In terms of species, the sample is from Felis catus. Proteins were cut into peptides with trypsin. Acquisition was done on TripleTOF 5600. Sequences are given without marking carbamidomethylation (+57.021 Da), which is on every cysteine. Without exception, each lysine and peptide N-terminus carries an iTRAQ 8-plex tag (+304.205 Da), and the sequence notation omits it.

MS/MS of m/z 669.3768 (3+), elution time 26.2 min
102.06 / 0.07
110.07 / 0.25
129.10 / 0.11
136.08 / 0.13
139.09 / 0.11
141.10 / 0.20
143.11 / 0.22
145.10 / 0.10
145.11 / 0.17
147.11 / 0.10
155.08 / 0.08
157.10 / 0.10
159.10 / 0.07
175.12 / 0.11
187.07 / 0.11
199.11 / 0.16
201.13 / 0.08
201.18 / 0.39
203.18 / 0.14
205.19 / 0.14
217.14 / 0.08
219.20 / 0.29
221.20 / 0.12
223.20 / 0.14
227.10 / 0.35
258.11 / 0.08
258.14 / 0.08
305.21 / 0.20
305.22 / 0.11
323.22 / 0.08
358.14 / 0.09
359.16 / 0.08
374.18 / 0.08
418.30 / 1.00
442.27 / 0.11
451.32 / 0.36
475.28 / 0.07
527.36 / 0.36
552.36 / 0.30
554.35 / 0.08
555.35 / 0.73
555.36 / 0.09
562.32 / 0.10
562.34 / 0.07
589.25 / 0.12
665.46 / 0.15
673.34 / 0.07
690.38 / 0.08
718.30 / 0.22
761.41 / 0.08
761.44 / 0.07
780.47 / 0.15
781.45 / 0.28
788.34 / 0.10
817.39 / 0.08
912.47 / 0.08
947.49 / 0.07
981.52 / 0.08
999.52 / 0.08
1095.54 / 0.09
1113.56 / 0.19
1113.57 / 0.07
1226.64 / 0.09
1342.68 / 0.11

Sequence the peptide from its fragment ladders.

In neutral form, the 3+ precursor at m/z 669.3768 has a mass of 2005.109 Da.

y fragments, read from the C-terminus, starting with one water and one proton (19.018):
y1 451.32: +432.30 = K(+304.21)
y2 552.36: +101.04 = T
y3 665.46: +113.10 = L/I
y4 780.47: +115.01 = D
Taking the last y ion from MH+ leaves 1225.65 = a stretch that the mass alone does not identify

The b ladder begins at 1.007 (a proton) and is read from the N-terminus:
b1 418.30: +417.29 = L/I with the terminal +304.21
b2 555.35: +137.05 = H
b4 781.45: +226.10 = a gap that could be E + P
b5 912.47: +131.02 = M
b6 999.52: +87.05 = S
b7 1113.57: +114.05 = N
b8 1226.64: +113.07 = L/I

Sequence with mass gaps: LH[226.10]MSNLDLTK. Each L may be isoleucine.

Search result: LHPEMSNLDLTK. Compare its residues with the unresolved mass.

Gap 226.10 -> PE (226.095)
Total: 2005.113 Da calculated, 2005.109 Da from the precursor.

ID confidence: 0.99
Fragment assignments: 110.07 is immonium H, 227.10 is int PE, 358.14 is int PEM, 418.30 is b1, 451.32 is y1, 527.36 is a2, 552.36 is y2, 555.35 is b2, 665.46 is y3, 780.47 is y4, 781.45 is b4, 912.47 is b5, 981.52 is b6-H2O, 999.52 is b6, 1095.54 is b7-H2O, 1113.57 is b7, 1226.64 is b8